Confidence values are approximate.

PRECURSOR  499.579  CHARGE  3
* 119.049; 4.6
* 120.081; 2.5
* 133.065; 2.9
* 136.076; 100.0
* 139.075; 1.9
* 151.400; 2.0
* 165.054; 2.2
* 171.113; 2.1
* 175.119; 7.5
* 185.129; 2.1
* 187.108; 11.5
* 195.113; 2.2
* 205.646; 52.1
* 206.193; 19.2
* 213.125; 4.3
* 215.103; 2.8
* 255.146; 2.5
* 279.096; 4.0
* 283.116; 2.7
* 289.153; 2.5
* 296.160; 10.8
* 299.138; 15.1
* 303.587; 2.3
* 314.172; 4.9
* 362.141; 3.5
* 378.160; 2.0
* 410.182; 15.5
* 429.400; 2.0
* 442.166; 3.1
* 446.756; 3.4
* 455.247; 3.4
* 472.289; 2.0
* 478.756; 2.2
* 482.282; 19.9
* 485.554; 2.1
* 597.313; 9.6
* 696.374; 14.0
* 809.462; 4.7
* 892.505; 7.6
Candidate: YYDVM(ox)IVDHGLR
Estimated confidence: near certain
Mods: oxidation on M5 | Theoretical neutral mass: 1495.7130 Da | Share of listed intensity explained: 59% | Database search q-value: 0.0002 | Taxon: Pyrococcus furiosus | Observed mass: 1495.715 Da | Residues the ladder does not order: Y1-D3, H9-L11
Matched peaks:
136.08 → immonium Y
171.11 → GL internal
175.12 → y1
187.11 → DV-CO internal
215.10 → DV internal
279.10 → YD internal
299.14 → a2
362.14 → DVM(ox) internal
442.17 → b3
446.76 → y8-CH4SO^2
478.76 → y8^2
482.28 → y4
597.31 → y5
696.37 → y6
809.46 → y7
892.51 → y8-CH4SO

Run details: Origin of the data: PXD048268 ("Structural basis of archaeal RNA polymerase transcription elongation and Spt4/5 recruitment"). The sample derives from Pyrococcus furiosus. Conditions of this sample: strain: HisOnly; material: His-tag affinity eluate from cell lysate; genotype: plasmid expressing 6xHis-tag only; treatment: pulldown bait: His-tag only (control); time: 12 hours growth; medium: half-strength SME with yeast extract, peptone, pyruvate; setting: 95 °C, anaerobic. Proteins were digested with trypsin. Recorded on Q Exactive HF.